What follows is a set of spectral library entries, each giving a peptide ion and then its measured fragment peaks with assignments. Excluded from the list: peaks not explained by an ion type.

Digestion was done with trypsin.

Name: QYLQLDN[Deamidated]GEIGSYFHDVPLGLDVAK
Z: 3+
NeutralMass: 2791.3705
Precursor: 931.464
x: [101.070, 110.071, 120.081, 136.075, 147.113, 218.148, 264.134, 292.128, 405.215, 761.376, 812.484, 858.398, 1163.639, 1617.813, 1730.896, 1916.974, 2031.995, 2147.040, 2260.107]
intensity: [29, 28, 81, 34, 37, 45, 48, 32, 39, 29, 100, 29, 40, 37, 33, 68, 96, 84, 66]
label: ["a1+", "imm(H)", "imm(F)", "imm(Y)", "y1+", "y2+", "a2+", "b2+", "b3+", "b6+", "y8+", "b7-H2O+", "y11+", "y15+", "y16+", "y18+", "y19+", "y20+", "y21+"]
ID confidence: 90%

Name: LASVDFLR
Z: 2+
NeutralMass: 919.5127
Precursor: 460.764
x: [120.081, 157.133, 175.119, 254.150, 272.162, 302.134, 435.272, 550.298, 649.368, 736.398, 789.422, 807.436]
intensity: [35, 42, 16, 5, 5, 3, 23, 33, 16, 100, 12, 57]
label: ["imm(F)", "a2+", "y1+", "b3-H2O+", "b3+", "internal SVD", "y3+", "y4+", "y5+", "y6+", "y7-H2O+", "y7+"]
ID confidence: 99%